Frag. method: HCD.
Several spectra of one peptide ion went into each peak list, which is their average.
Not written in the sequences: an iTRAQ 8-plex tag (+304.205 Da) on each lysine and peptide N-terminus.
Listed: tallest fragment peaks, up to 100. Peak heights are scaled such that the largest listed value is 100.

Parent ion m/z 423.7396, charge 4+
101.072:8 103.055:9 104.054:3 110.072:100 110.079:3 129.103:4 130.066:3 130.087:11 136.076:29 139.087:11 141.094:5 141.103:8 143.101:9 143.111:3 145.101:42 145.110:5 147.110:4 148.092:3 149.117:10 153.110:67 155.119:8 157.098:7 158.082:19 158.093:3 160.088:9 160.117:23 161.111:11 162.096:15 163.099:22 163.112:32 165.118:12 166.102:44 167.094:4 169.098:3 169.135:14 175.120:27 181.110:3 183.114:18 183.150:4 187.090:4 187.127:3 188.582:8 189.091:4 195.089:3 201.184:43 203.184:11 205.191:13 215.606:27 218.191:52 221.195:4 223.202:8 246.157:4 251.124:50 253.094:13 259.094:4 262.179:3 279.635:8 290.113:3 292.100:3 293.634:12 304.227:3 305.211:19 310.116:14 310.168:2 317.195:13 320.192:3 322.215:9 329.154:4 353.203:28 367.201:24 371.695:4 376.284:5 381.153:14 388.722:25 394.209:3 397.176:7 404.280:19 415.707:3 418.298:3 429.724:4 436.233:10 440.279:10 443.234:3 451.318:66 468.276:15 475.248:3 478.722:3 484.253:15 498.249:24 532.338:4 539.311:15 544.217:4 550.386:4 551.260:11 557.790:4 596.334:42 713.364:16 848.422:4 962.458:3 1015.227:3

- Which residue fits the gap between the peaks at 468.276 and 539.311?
  The separation is 71.035, consistent with alanine (A) at residue mass 71.037.

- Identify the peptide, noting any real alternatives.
  YAGHDFFVK
P(correct): 0.99
Could also be: none

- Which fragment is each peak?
  imm H 110.07
y1 451.32
b3 596.33
imm Y 136.08
b4 2+ 367.20
b6 2+ 498.25
tag ion 305.21
b1 468.28
b2 539.31
internal-AGHD 381.15
internal-GHD 310.12
a1 440.28
y2 550.39
b5 848.42
b5-H2O 2+ 415.71
internal-FFV 394.21

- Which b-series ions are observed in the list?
  b1, b2, b3, b4, b5 and b6.